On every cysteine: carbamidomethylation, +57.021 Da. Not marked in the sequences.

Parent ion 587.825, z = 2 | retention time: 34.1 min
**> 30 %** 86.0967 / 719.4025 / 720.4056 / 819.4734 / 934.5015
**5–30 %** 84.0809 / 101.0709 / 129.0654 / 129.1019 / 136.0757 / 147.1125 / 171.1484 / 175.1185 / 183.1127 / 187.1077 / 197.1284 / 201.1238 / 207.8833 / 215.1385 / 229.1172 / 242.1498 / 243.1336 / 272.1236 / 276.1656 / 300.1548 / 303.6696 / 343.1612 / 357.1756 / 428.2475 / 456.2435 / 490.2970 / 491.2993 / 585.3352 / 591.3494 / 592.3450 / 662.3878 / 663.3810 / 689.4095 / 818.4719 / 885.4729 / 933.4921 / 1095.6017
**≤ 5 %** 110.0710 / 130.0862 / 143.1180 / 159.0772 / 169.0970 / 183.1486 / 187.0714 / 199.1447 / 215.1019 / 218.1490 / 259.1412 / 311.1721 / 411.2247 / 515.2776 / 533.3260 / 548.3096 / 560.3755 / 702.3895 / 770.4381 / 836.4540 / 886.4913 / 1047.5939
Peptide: GALDVGATTITR
Probability correct: 0.99
Close rivals: none in contention
Mods: none
Monoisotopic mass: 1173.6354 Da
Matched intensity: 43%
Cleavages seen: 9 of 11
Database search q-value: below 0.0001
Peak labels: 86.0967 [immonium L/I], 101.0709 [a(2)], 129.0654 [b(2)], 175.1185 [y(1)], 242.1498 [b(3)], 259.1412 [y(2)-NH3], 272.1236 [int(DVG)], 276.1656 [y(2)], 300.1548 [int(ALD)], 343.1612 [int(DVGA)], 357.1756 [b(4)], 428.2475 [a(5)], 456.2435 [b(5)], 490.2970 [y(4)], 515.2776 [y(10)-NH3^2], 591.3494 [y(5)], 662.3878 [y(6)], 719.4025 [y(7)], 818.4719 [y(8)], 933.4921 [y(9)]

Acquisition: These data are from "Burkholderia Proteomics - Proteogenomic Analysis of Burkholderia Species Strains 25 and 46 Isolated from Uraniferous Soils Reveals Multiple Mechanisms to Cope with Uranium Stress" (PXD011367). Sample species: Burkholderia sp. H5.7(2011). The protease here was trypsin. Instrument for these spectra: Q Exactive.